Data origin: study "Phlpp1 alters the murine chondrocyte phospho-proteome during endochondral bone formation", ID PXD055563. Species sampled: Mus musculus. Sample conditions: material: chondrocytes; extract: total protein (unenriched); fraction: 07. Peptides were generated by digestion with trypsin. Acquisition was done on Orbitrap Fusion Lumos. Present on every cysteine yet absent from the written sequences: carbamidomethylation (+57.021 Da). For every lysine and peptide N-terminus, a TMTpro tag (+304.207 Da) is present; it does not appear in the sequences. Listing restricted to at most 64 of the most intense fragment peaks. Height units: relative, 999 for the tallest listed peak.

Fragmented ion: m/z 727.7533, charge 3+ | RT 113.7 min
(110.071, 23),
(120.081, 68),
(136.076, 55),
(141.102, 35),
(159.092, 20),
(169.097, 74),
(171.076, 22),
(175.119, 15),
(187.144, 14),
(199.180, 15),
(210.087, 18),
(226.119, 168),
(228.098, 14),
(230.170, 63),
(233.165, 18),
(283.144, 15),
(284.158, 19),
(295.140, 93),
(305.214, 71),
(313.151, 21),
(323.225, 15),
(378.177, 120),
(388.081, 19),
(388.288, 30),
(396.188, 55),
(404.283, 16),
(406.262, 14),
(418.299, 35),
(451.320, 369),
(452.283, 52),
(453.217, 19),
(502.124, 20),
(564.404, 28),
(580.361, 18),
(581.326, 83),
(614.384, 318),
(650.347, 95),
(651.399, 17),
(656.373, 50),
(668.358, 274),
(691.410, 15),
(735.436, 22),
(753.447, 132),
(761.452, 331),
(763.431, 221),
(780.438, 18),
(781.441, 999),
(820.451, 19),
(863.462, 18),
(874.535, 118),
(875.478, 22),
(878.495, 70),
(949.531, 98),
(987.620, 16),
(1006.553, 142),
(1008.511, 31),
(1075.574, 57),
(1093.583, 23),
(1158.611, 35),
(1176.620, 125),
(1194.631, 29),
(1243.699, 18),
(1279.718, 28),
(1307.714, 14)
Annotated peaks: y1 at 451.320, y2 at 614.384, y3 at 761.452, y4 at 874.535, y5 at 987.620, b1 at 452.283, b2 at 581.326, b3 at 668.358, b4 at 781.441, b5 at 878.495, b6 at 949.531, b7 at 1006.553, b8 at 1093.583, b9 at 1194.631, b10 at 1307.714, b3-H2O at 650.347, b4-H2O at 763.431, b8-H2O at 1075.574, b9-H2O at 1176.620, a4 at 753.447, a10 at 1279.718, internal-PA-CO at 141.102, internal-PA at 169.097, internal-PAG at 226.119, internal-PAGS at 313.151, imm F at 120.081, imm Y at 136.076, intact tag at 305.214
Candidate: FESLPAGSTLIFYK
How sure: 99%
Precursor error: +0.1 ppm
Intensity explained: 80%
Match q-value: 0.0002